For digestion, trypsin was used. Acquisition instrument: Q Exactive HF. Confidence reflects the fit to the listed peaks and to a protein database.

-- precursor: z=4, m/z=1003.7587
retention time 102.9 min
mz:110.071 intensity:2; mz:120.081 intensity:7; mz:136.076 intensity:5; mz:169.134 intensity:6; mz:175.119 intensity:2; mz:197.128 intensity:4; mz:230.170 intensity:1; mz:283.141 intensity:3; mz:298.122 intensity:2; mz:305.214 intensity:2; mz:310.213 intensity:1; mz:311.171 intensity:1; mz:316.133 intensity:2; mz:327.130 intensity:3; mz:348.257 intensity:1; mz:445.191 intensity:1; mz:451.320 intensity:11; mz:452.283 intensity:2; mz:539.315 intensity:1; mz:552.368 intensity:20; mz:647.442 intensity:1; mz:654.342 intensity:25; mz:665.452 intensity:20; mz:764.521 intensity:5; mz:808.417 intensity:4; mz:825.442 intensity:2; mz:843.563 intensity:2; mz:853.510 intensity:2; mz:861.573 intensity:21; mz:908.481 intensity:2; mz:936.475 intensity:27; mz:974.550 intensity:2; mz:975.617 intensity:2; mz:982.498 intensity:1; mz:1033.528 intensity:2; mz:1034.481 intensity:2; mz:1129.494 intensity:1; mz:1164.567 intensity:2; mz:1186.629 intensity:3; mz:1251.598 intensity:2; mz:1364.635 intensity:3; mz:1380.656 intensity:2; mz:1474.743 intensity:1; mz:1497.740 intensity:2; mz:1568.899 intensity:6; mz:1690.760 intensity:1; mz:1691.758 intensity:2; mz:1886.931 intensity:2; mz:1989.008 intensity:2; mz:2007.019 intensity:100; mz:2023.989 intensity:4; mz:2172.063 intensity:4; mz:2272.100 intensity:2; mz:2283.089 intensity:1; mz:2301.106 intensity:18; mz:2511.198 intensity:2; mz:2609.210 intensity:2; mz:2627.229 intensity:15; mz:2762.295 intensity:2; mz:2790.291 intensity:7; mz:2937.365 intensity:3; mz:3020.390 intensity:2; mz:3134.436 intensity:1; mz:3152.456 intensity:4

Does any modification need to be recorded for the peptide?
Yes. Reportable: a TMTpro tag on the N-terminus and a TMTpro tag on K29.

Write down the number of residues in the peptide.
A total of 29 residues.

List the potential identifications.
[TMTpro]-FSDPGQPMSFVLEFHFEPNDYFTNPVLTK[TMTpro]
Estimated confidence: very strong

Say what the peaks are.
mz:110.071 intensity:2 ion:Imm-H; mz:120.081 intensity:7 ion:Imm-F; mz:136.076 intensity:5 ion:Imm-Y; mz:169.134 intensity:6 ion:internal PV-CO; mz:175.119 intensity:2 ion:?; mz:197.128 intensity:4 ion:internal PV; mz:230.170 intensity:1 ion:?; mz:283.141 intensity:3 ion:internal PGQ; mz:298.122 intensity:2 ion:internal PMS-H2O; mz:305.214 intensity:2 ion:intact tag; mz:310.213 intensity:1 ion:internal PVL; mz:311.171 intensity:1 ion:internal NPV; mz:316.133 intensity:2 ion:internal PMS; mz:327.130 intensity:3 ion:internal PND; mz:348.257 intensity:1 ion:?; mz:445.191 intensity:1 ion:?; mz:451.320 intensity:11 ion:y1+; mz:452.283 intensity:2 ion:b1+; mz:539.315 intensity:1 ion:b2+; mz:552.368 intensity:20 ion:y2+; mz:647.442 intensity:1 ion:y3-H2O+; mz:654.342 intensity:25 ion:b3+; mz:665.452 intensity:20 ion:y3+; mz:764.521 intensity:5 ion:y4+; mz:808.417 intensity:4 ion:b5+; mz:825.442 intensity:2 ion:?; mz:843.563 intensity:2 ion:y5-H2O+; mz:853.510 intensity:2 ion:?; mz:861.573 intensity:21 ion:y5+; mz:908.481 intensity:2 ion:a6+; mz:936.475 intensity:27 ion:b6+; mz:974.550 intensity:2 ion:?; mz:975.617 intensity:2 ion:y6+; mz:982.498 intensity:1 ion:?; mz:1033.528 intensity:2 ion:b7+; mz:1034.481 intensity:2 ion:?; mz:1129.494 intensity:1 ion:?; mz:1164.567 intensity:2 ion:b8+; mz:1186.629 intensity:3 ion:?; mz:1251.598 intensity:2 ion:b9+; mz:1364.635 intensity:3 ion:?; mz:1380.656 intensity:2 ion:b10-H2O+; mz:1474.743 intensity:1 ion:?; mz:1497.740 intensity:2 ion:b11+; mz:1568.899 intensity:6 ion:?; mz:1690.760 intensity:1 ion:?; mz:1691.758 intensity:2 ion:?; mz:1886.931 intensity:2 ion:b14+; mz:1989.008 intensity:2 ion:?; mz:2007.019 intensity:100 ion:?; mz:2023.989 intensity:4 ion:b15+; mz:2172.063 intensity:4 ion:?; mz:2272.100 intensity:2 ion:?; mz:2283.089 intensity:1 ion:b17-NH3+; mz:2301.106 intensity:18 ion:?; mz:2511.198 intensity:2 ion:b19+; mz:2609.210 intensity:2 ion:b20-NH3+; mz:2627.229 intensity:15 ion:?; mz:2762.295 intensity:2 ion:?; mz:2790.291 intensity:7 ion:?; mz:2937.365 intensity:3 ion:?; mz:3020.390 intensity:2 ion:b23-NH3+; mz:3134.436 intensity:1 ion:b24-NH3+; mz:3152.456 intensity:4 ion:?